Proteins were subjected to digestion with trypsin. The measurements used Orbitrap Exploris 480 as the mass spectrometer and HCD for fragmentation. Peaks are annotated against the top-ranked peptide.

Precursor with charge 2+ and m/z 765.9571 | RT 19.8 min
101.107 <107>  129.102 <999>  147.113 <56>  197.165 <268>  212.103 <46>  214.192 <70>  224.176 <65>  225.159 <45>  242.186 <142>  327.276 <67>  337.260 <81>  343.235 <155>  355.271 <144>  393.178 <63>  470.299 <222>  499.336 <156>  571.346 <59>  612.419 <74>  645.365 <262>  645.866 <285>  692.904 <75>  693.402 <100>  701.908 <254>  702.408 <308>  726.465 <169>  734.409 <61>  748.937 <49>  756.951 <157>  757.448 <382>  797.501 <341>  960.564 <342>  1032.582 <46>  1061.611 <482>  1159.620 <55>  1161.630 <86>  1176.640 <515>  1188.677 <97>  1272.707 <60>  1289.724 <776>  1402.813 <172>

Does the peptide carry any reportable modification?
No, nothing to report.

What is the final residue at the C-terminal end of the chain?
K = lysine.

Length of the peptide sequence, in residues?
A total of 13 residues.

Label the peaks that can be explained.
147.11 is y1, 343.24 is y3, 499.34 is y4, 612.42 is y5, 726.47 is y6, 797.50 is y7, 960.56 is y8, 1061.61 is y9, 1176.64 is y10, 1289.72 is y11, 645.37 is y11^2, 1402.81 is y12, 701.91 is y12^2, 242.19 is b2, 355.27 is b3, 470.30 is b4, 571.35 is b5, 734.41 is b6, 1032.58 is b9, 1188.68 is b10, 692.90 is b12^2, 129.10 is y1-H2O, 1159.62 is y10-NH3, 1272.71 is y11-NH3, 224.18 is b2-H2O, 225.16 is b2-NH3, 337.26 is b3-H2O, 101.11 is a1, 214.19 is a2, 327.28 is a3, 756.95 is precursor-H2O^2, 757.45 is precursor-NH3^2, 645.87 is y11^2 M+1, 693.40 is b12^2 M+1, 702.41 is y12^2 M+1

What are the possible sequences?
KILDTYANIRPVK
Probability: 0.99